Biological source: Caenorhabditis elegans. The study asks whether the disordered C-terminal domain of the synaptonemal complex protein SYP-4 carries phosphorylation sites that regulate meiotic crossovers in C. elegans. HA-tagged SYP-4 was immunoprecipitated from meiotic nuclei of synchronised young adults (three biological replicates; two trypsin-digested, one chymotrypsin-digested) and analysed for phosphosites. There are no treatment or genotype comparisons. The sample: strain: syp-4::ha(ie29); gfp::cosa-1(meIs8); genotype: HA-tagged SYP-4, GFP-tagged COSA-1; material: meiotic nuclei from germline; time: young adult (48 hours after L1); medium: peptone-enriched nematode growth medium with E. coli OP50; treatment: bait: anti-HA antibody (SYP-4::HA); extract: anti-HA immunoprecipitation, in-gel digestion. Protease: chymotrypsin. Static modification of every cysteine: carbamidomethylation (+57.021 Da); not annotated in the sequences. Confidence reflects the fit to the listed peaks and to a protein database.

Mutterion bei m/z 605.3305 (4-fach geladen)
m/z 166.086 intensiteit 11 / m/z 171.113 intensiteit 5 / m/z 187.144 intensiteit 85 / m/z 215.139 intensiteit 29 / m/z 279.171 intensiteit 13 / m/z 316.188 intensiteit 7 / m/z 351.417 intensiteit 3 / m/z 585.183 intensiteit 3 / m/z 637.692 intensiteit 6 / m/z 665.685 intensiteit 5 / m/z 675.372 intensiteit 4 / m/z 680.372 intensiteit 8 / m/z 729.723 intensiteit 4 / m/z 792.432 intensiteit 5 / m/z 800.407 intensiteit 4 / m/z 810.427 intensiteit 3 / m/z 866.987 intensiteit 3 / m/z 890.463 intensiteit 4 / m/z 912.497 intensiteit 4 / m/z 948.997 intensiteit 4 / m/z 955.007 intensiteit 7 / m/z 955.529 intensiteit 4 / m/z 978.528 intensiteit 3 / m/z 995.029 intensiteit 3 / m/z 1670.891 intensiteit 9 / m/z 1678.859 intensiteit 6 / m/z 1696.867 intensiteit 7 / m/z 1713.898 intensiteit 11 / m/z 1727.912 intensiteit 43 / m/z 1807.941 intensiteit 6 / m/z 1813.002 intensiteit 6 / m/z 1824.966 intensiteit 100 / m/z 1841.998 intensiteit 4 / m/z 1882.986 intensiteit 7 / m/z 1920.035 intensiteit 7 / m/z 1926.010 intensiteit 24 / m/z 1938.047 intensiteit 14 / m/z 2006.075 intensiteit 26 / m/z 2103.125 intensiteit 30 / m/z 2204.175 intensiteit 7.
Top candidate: TITPGSEQVRATIERDGLSKIF 0.90
Monoisotopic mass: 2417.2914 Da; Precursor mass error: +0.6 ppm; Matched intensity: 42%; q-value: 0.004; Source protein: Probable aconitate hydratase, mitochondrial (aco-2, P34455); Taxon: Caenorhabditis elegans
Fragment assignments: 166.086 (y_1), 171.113 (internal-GL), 187.144 (a_2), 215.139 (b_2), 279.171 (y_2), 316.188 (b_3), 675.372 (y_12^2), 866.987 (y_15^2), 995.029 (y_18-17^2), 2006.075 (y_18), 2103.125 (y_19), 2204.175 (y_20)